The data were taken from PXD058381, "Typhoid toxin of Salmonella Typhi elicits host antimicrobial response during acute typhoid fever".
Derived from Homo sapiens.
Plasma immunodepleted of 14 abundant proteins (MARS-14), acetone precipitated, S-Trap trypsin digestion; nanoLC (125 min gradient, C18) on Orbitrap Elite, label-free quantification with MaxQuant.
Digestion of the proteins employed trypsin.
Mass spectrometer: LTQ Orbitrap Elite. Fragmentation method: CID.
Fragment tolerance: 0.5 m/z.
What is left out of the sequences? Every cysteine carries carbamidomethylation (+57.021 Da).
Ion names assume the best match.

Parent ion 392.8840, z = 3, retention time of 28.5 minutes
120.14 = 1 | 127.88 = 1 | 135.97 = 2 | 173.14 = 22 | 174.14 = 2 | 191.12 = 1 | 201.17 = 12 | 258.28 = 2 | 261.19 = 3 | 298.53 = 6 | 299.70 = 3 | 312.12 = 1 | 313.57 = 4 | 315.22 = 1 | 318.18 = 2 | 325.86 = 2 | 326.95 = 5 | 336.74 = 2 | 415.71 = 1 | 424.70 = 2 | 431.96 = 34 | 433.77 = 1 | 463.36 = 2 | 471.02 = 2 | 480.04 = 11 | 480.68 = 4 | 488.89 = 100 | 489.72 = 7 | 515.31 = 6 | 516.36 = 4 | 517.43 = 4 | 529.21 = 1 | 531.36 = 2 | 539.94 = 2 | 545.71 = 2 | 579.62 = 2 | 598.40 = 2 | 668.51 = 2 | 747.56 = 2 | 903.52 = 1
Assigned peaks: y(8)++ = 431.96, y(9)++ = 488.89, b(2) = 201.17, y(9)-H2O++ = 480.04, a(2) = 173.14
Ranking:
  ISNSSTANRVK: 80%
Measured neutral mass: 1175.630 Da